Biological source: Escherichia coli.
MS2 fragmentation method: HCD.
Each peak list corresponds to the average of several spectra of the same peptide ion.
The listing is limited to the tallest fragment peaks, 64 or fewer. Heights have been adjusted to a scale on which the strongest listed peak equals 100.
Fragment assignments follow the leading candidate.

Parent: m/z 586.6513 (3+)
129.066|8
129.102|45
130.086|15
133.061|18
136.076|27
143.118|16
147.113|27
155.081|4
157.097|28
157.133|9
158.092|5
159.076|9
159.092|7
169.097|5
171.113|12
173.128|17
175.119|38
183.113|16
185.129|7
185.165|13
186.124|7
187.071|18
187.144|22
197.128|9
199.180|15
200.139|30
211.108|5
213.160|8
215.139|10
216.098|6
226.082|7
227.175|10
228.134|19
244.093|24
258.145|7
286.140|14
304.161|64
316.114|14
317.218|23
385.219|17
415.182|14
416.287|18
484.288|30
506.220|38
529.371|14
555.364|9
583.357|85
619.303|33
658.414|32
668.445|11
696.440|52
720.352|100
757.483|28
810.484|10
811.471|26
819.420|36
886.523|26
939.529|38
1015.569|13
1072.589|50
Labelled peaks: {"y1": 175.119, "y2": 304.161, "y4": 506.220, "y5": 619.303, "y6": 720.352, "y7": 819.420, "b3": 385.219, "b4": 484.288, "b5": 583.357, "b6": 696.440, "b7": 811.471, "b8": 939.529, "y1-NH3": 158.092, "a5": 555.364, "a6": 668.445, "VI-CO internal": 185.165, "TI-CO internal": 187.144, "TI-H2O internal": 197.128, "QV-CO internal": 200.139, "VI internal": 213.160, "TI internal": 215.139, "N[Deamidated]Q-CO internal": 216.098, "QV internal": 228.134, "N[Deamidated]Q internal": 244.093}
Sequences that fit:
* RIDVVIN[Deamidated]QVTISDER [almost certain, 99%]
Modifications: deamidation on N7
Chemical formula: C74H128N22O27
Matched intensity: 55%
Protein: L-cystine-binding protein TcyJ (tcyJ, P0AEM9)
Residues: 100-114
Residues the ladder does not order: R1-D3, S12-D13